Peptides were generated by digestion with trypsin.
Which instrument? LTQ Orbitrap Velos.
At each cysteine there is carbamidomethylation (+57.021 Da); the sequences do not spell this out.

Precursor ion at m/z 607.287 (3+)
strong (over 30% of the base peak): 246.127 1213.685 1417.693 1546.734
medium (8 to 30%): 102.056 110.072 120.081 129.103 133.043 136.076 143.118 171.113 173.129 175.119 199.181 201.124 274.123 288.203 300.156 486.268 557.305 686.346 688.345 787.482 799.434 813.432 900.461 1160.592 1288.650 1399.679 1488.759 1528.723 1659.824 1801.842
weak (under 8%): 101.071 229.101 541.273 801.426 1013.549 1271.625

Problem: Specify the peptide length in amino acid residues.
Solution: 14 residues long.

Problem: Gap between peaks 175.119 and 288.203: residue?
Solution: gap=113.084; residue=leucine or isoleucine (L/I); residue mass=113.084

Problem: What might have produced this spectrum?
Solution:
#1 CLEEQEEDTLRELR	99%

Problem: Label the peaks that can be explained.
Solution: immonium Q = 101.071, immonium E = 102.056, a1 = 133.043, y1 = 175.119, a2 = 246.127, b2 = 274.123, y2 = 288.203, int(DTLR) = 486.268, y6 = 787.482, y9 = 1160.592, y10-NH3 = 1271.625, y10 = 1288.650, y11-H2O = 1399.679, y11 = 1417.693, y12-H2O = 1528.723, y12 = 1546.734, y13 = 1659.824

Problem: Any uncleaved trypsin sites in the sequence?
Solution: Missed after R11; count 1.

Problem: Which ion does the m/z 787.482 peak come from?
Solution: That's y6 at m/z 787.482, in other words the last 6 residues (TLRELR), charge 1+.

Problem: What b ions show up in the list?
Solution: b2.